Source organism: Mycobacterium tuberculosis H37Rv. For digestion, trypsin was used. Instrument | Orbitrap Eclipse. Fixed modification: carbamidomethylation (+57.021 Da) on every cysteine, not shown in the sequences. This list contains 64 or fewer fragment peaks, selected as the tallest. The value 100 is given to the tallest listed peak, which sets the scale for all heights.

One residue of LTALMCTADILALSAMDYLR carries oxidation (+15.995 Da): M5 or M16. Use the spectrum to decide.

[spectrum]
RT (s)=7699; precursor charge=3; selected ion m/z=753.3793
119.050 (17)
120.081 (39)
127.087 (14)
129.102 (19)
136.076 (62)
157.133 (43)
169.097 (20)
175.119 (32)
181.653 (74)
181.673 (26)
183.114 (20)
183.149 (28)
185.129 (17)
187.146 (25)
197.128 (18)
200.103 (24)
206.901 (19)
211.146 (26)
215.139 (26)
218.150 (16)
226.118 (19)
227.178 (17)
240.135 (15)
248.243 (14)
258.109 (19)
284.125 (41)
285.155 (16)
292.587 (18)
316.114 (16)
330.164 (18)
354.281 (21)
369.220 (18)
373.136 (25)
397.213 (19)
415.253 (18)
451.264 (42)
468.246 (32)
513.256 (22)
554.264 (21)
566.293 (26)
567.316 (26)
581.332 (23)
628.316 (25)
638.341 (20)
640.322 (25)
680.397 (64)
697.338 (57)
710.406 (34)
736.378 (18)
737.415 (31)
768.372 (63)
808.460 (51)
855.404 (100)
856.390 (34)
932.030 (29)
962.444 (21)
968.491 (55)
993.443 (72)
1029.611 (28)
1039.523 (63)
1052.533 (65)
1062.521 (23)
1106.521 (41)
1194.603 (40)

M5 fits y7 at 855.404, b9 at 993.443 and y9 at 1039.523; the alternative, M16, fails to. The answer is M5, corresponding to LTALM[Oxidation]CTADILALSAMDYLR.

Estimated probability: 0.99
Ions assigned: 136.076 = imm Y | 175.119 = y1 | 187.146 = a2 | 197.128 = b2-H2O | 215.139 = b2 | 451.264 = y3 | 566.293 = y4 | 697.338 = y5 | 768.372 = y6 | 855.404 = y7 | 968.491 = y8 | 993.443 = b9 | 1039.523 = y9 | 1106.521 = b10